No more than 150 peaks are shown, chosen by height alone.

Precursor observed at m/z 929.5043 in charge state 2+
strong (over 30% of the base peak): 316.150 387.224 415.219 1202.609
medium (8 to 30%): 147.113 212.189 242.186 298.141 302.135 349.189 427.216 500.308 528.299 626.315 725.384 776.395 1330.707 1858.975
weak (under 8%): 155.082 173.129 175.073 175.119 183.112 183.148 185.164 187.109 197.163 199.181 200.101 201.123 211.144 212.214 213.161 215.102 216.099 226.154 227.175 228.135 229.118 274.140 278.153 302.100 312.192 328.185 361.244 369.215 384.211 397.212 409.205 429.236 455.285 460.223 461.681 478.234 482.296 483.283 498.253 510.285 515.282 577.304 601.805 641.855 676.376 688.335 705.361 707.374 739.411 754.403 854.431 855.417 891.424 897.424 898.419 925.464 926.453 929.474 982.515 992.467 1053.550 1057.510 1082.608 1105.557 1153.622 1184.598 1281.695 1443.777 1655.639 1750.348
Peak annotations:
y(1): 147.11
a(2): 173.13
b(2)-H2O: 183.11
int. PL-CO: 183.15
int. VL-CO: 185.16
int. DV-CO: 187.11
int. AQ: 200.10
b(2): 201.12
int. PL: 211.14
int. VL: 213.16
int. DV: 215.10
int. KP: 226.15
int. QV: 228.14
int. VE: 229.12
int. LK: 242.19
y(2): 278.15
b(3)-H2O: 298.14
int. SDV: 302.14
int. PLT: 312.19
b(3): 316.15
int. DVL: 328.19
y(3): 349.19
a(4): 387.22
b(4)-H2O: 397.21
b(4): 415.22
int. PLTD: 427.22
y(4)-H2O: 460.22
y(4): 478.23
int. PLTDA: 498.25
a(5): 500.31
b(5)-H2O: 510.29
b(5): 528.30
y(5): 577.30
y(11)(2+): 601.81
int. PLTDAQ: 626.32
y(6)-NH3: 688.34
y(6): 705.36
y(7): 776.40
y(8): 891.42
y(9): 992.47
b(10): 1082.61
y(10): 1105.56
y(11)-H2O: 1184.60
y(11): 1202.61
b(12): 1281.70
y(12): 1330.71
y(13): 1443.78
Best hit: LSDVLKPLTDAQVEAMK (99%)
Modified residues: none
Chemical formula: C81H140N20O27S
Mass error: +1.2 ppm
Intensity explained: 78%
Bonds covered: 15 of 16
Order not fixed by the main ion series: L1-S2

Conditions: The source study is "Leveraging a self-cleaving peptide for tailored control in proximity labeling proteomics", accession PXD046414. The sample under study is from Homo sapiens. Sample conditions: material: cells; extract: streptavidin pull-down of biotinylated proteins. Digest: trypsin. The spectra were recorded on Q Exactive HF. Note that fragments of known charge are reported as if singly charged.